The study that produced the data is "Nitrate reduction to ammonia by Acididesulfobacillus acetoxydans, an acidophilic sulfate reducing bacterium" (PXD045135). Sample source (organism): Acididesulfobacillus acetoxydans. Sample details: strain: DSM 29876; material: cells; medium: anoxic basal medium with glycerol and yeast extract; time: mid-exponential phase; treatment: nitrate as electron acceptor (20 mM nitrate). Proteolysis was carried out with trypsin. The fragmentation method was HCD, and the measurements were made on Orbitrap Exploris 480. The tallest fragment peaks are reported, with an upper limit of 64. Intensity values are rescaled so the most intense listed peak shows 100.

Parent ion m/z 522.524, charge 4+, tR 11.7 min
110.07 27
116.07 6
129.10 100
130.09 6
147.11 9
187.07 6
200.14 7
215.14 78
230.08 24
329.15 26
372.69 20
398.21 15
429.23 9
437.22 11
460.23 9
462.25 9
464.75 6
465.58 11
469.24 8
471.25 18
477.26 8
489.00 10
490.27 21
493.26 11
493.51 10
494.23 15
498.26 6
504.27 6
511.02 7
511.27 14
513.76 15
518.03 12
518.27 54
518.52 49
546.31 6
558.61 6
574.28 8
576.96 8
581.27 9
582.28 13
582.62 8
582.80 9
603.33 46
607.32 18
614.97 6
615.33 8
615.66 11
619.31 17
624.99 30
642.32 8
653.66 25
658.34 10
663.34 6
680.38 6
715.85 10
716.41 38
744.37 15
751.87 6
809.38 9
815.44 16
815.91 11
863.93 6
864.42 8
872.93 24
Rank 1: KDHDRVANVEKHEDAKPV
P(correct): 0.99
Could also be: none close
Modified residues: none | Matched intensity: 35% | Bond coverage: 9 of 17 | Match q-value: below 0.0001 | From protein: Uncharacterized protein (DEACI_0712, A0A8S0VVS4) | Residues whose order the peaks leave open: H3-V9, E13-D14, P17-V18
Peak identities:
- 215.14: y2
- 658.34: y6
- 398.21: y7++
- 462.25: y8++
- 615.33: y16+++
- 653.66: y17+++
- 518.27: b9++
- 582.80: b10++
- 477.26: b12+++
- 558.61: b14+++
- 872.93: b15++
- 582.28: b15+++
- 624.99: b16+++
- 460.23: b8-NH3++
- 574.28: b10-NH3++
- 863.93: b15-H2O++
- 864.42: b15-NH3++
- 518.03: prec-H2O++++
- 110.07: imm H
- 615.66: y16+++ M+1
Likely co-fragmented peptide: DALHLAM(+15.99)EK (2+, m/z 522.27): y1 147.11, b2 187.07, b4 437.22, y4 494.23, y5 607.32, y6 744.37